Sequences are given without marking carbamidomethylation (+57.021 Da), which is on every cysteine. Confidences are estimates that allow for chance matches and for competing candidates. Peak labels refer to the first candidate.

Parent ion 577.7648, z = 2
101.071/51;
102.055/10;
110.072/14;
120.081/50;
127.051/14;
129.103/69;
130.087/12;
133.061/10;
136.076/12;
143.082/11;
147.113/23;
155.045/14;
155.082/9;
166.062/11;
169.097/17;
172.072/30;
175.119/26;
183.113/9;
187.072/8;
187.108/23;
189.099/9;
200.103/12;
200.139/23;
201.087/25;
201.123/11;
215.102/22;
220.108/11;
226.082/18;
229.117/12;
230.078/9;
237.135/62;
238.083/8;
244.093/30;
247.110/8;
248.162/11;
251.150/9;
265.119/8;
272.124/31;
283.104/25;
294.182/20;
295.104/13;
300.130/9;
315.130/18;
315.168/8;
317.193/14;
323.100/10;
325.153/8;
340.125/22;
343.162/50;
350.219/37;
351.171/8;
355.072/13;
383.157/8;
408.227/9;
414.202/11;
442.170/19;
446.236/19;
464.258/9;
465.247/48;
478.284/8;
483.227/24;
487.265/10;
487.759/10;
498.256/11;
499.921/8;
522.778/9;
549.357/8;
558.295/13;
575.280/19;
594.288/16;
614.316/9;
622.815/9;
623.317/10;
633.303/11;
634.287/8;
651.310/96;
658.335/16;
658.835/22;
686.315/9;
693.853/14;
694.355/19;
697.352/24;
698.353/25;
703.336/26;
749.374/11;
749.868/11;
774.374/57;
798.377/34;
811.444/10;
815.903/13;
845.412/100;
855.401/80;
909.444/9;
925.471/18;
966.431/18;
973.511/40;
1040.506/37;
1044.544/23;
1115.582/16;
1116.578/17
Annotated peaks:
101.071 → immonium Q
102.055 → immonium E
120.081 → immonium F
129.103 → y1-H2O
130.087 → y1-NH3
147.113 → y1
155.045 → b2-NH3
172.072 → b2
226.082 → int. GEG-H2O
244.093 → int. GEG
283.104 → b3-NH3
294.182 → y2
300.130 → b3
340.125 → b4-NH3
408.227 → y3
465.247 → y4
483.227 → y9-H2O++
594.288 → y5
633.303 → y6-H2O
634.287 → y6-NH3
651.310 → y6
798.377 → y7
855.401 → y8
966.431 → y9-NH3
Sequence: GNQGFGEGNFK (0.99)
Elemental formula: C50H71N15O17
Theoretical neutral mass: 1153.5152 Da
Matched intensity: 35%
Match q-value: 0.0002
Measured neutral mass: 1153.515 Da
Order not fixed by the main ion series: G1-N2
Likely interfering peptide: VDQAAEAAKAAQEEAAR [z=3] - y1 175.119, b2 215.102, y3 317.193, b3 343.162, b4 414.202, y4 446.236, y5 575.280, y6 703.336, y7 774.374, y8 845.412, y9 973.511, y10 1044.544, y11 1115.582

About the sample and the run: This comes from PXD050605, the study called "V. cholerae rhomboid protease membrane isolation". In terms of species, the sample is from Vibrio cholerae O1 biovar El Tor str. N16961. Membrane fractions of Vibrio cholerae wild type, a glpG deletion mutant and an rssP insertion mutant were compared by label-free proteomics. The aim was to find proteins that need the rhomboid proteases GlpG or RssP for membrane localization. Sample conditions: strain: N16961; material: membrane fraction; fraction: gel band 10. The protein sample was treated with trypsin for digestion. Spectrometer: Orbitrap Fusion Lumos.